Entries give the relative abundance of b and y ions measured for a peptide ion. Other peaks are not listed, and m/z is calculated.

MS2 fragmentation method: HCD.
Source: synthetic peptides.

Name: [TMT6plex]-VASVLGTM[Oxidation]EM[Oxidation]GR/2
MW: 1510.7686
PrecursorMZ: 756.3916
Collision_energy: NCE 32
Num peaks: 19
175.119 21 y(1)+
232.140 15 y(2)+
329.239 100 b(1)+
379.176 14 y(3)+
400.276 49 b(2)+
487.308 44 b(3)+
508.218 4 y(4)+
513.241 4 y(9)++
586.376 57 b(4)+
699.460 61 b(5)+
813.323 10 y(7)+
857.529 27 b(7)+
926.407 13 y(8)+
1004.565 5 b(8)+
1025.475 6 y(9)+
1112.507 10 y(10)+
1133.607 12 b(9)+
1183.545 18 y(11)+
1337.664 4 b(11)+

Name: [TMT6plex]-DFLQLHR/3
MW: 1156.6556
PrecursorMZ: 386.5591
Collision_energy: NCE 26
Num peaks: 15
156.593 6 y(2)++
175.119 21 y(1)+
213.135 6 y(3)++
277.164 2 y(4)++
312.178 31 y(2)+
333.706 1 y(5)++
345.197 27 b(1)+
407.240 1 y(6)++
425.262 50 y(3)+
492.266 100 b(2)+
553.320 32 y(4)+
605.350 38 b(3)+
666.405 1 y(5)+
733.408 12 b(4)+
846.492 2 b(5)+

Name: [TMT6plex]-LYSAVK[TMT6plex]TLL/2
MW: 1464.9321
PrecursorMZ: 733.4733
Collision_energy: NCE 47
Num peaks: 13
245.186 1 y(2)+
343.254 100 b(1)+
506.318 41 b(2)+
560.860 10 b(6)++
593.350 57 b(3)+
611.384 4 b(7)++
664.387 53 b(4)+
703.492 12 y(4)+
763.455 22 b(5)+
802.560 5 y(5)+
873.597 3 y(6)+
960.629 3 y(7)+
1123.692 3 y(8)+